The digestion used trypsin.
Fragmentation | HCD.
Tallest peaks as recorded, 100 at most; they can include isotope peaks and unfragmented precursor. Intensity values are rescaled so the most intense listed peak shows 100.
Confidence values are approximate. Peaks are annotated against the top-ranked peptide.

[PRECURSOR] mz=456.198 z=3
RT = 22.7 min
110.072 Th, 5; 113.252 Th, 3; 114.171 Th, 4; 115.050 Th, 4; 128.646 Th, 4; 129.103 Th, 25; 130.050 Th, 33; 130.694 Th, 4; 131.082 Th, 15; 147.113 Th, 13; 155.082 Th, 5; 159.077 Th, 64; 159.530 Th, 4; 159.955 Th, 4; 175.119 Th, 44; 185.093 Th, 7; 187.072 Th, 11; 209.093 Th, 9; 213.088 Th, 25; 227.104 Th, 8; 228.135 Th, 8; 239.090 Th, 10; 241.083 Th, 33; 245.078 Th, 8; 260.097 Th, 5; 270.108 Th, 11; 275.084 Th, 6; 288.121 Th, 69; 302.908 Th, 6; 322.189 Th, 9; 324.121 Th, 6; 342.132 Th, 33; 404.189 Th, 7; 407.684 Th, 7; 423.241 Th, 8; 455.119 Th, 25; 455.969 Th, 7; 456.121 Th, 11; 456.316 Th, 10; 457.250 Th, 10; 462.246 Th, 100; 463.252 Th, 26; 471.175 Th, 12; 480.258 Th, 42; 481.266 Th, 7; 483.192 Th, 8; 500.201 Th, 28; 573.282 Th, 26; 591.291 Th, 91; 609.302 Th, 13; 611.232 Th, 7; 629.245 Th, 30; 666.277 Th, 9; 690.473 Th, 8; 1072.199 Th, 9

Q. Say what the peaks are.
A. y1+ at 175.119, y2+ at 322.189, y3+ at 423.241, y4+ at 480.258, y5+ at 609.302, b2+ at 159.077, b3+ at 288.121, b5+ at 500.201, b6+ at 629.245, y4-H2O+ at 462.246, y5-H2O+ at 591.291, b3-H2O+ at 270.108, b6-H2O+ at 611.232, a2+ at 131.082, internal PD-CO at 185.093, internal GE at 187.072, internal EP-H2O at 209.093, internal PD at 213.088, internal EP at 227.104, internal DE at 245.078, internal EPD-H2O at 324.121, internal EPD at 342.132, internal EPDE at 471.175, y4-H2O+ iso1 at 463.252, y4+ iso1 at 481.266

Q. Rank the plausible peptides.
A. TGEPDEEEGTFR (firm)

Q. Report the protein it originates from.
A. Phospholemman (FXYD1, O00168), residues 70 to 81.

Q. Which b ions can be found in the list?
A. b2, b3, b5 and b6.

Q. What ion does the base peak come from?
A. m/z 462.246 is due to y4-H2O+, that is, the last 4 residues (GTFR), charge 1+ after loss of water.